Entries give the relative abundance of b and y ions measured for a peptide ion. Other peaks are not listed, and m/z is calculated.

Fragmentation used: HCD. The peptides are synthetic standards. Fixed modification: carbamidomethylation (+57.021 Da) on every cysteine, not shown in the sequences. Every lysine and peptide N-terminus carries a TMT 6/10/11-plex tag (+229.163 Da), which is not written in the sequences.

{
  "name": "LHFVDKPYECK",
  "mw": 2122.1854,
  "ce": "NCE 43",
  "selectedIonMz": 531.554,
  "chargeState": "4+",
  "msms": [[240.660, 210, "b2^2+"], [314.194, 110, "b3^2+"], [343.254, 550, "b1"], [376.276, 380, "y1"], [421.242, 120, "b5^2+"], [480.313, 1000, "b2"], [536.306, 290, "y2"], [599.871, 90, "b6^2+"], [627.382, 140, "b3"], [641.865, 160, "y6^2+"], [665.349, 230, "y3"], [699.379, 80, "y7^2+"], [748.913, 60, "y8^2+"], [828.412, 140, "y4"], [841.477, 70, "b5"], [925.465, 180, "y5"]]
}

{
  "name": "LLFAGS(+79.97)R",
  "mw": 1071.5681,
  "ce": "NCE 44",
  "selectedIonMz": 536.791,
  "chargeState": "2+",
  "msms": [[175.119, 240, "y1"], [343.254, 1000, "b1"], [456.338, 570, "b2"], [603.407, 400, "b3"], [674.444, 150, "b4"]]
}

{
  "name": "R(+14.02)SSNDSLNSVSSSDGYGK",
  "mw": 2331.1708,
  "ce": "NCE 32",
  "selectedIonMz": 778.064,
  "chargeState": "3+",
  "msms": [[376.276, 130, "y1"], [402.214, 630, "b5^2+"], [433.297, 690, "y2"], [445.730, 100, "b6^2+"], [502.272, 160, "b7^2+"], [559.294, 530, "b8^2+"], [596.361, 180, "y3"], [602.810, 1000, "b9^2+"], [652.344, 400, "b10^2+"], [653.382, 680, "y4"], [695.860, 340, "b11^2+"], [739.376, 140, "b12^2+"], [768.409, 430, "y5"], [782.892, 90, "b13^2+"], [803.421, 110, "b5"], [840.405, 310, "b14^2+"], [855.441, 340, "y6"], [868.916, 130, "b15^2+"], [942.473, 330, "y7"], [950.448, 80, "b16^2+"], [1003.537, 100, "b7"], [1029.505, 670, "y8"], [1117.580, 70, "b8"], [1128.573, 80, "y9"], [1204.612, 40, "b9"], [1215.605, 70, "y10"], [1303.680, 60, "b10"], [1529.765, 40, "y13"]]
}